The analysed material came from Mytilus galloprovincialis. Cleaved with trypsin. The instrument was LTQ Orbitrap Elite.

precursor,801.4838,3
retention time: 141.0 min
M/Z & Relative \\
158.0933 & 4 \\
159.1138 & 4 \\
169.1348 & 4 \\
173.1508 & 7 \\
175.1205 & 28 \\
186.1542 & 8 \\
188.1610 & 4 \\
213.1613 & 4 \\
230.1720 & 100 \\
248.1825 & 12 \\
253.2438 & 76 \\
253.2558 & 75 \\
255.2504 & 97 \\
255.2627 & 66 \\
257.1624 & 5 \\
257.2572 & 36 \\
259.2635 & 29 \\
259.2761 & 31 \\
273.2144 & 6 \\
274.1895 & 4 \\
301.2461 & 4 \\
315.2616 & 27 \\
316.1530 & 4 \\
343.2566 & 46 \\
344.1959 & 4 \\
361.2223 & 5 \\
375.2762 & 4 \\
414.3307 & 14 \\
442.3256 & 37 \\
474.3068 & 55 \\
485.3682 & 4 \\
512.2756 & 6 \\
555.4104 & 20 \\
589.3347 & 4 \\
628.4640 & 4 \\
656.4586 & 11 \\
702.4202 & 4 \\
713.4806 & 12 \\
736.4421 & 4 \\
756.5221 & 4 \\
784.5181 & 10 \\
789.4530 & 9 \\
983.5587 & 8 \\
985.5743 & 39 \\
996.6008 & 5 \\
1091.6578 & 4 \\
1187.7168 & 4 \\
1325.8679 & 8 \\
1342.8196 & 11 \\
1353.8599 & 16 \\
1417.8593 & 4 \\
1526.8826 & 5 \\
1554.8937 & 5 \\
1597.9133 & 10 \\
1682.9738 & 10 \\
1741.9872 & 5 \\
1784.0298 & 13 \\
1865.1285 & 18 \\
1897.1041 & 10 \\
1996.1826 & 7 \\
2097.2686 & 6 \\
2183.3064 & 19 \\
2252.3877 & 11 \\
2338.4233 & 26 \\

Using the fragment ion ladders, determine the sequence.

Precursor neutral mass is 2401.430 Da (m/z 801.4838, charge state 3+).

y ladder (C-terminus first), start = water + proton (19.018):
y1 175.1205: +156.1027 = R
y2 274.1895: +99.0690 = V
y3 361.2223: +87.0328 = S
y4 474.3068: +113.0845 = L/I
y5 589.3347: +115.0279 = D
y6 702.4202: +113.0855 = L/I
y7 789.4530: +87.0328 = S
y9 985.5743: +196.1213 = a gap, perhaps P + V
Step from the last y ion to MH+: 1416.86 = an open gap

Series: b; read from: N-terminus; start: a proton (1.007):
b1 343.2566: +342.2493 = L/I with the terminal +229.16
b2 442.3256: +99.0690 = V
b3 555.4104: +113.0848 = L/I
b4 656.4586: +101.0482 = T
b5 713.4806: +57.0220 = G
b6 784.5181: +71.0375 = A
b ion 1417.8593: +633.3412 = an open gap

Result: (+229.16)-LVLTGA(633.3412 Da)(196.1213 Da)SLDLSVR, incomplete where a mass is shown. Any L could be I.

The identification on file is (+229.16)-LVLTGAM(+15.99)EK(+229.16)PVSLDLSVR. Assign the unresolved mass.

633.3412: M(+15.99)EK(+229.16), 633.336 by calculation
196.1213: PV, 196.121 by calculation
The whole peptide comes to 2401.402 Da, against 2401.430 measured.

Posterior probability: 0.99
What each peak is:
  175.12 y1
  274.19 y2
  361.22 y3
  474.31 y4
  589.33 y5
  702.42 y6
  789.45 y7
  985.57 y9
  736.44 y11++
  343.26 b1
  442.33 b2
  555.41 b3
  656.46 b4
  713.48 b5
  784.52 b6
  1417.86 b9
  158.09 y1-NH3
  257.16 y2-NH3
  344.20 y3-NH3
  1682.97 y14-CH4SO
  1784.03 y15-CH4SO
  1897.10 y16-CH4SO
  1996.18 y17-CH4SO
  996.60 b8-CH4SO
  1353.86 b9-CH4SO
  1865.13 b14-CH4SO
  315.26 a1
  414.33 a2
  628.46 a4
  756.52 a6
  316.15 internal SLD
  512.28 internal PVSLD
  230.17 whole tag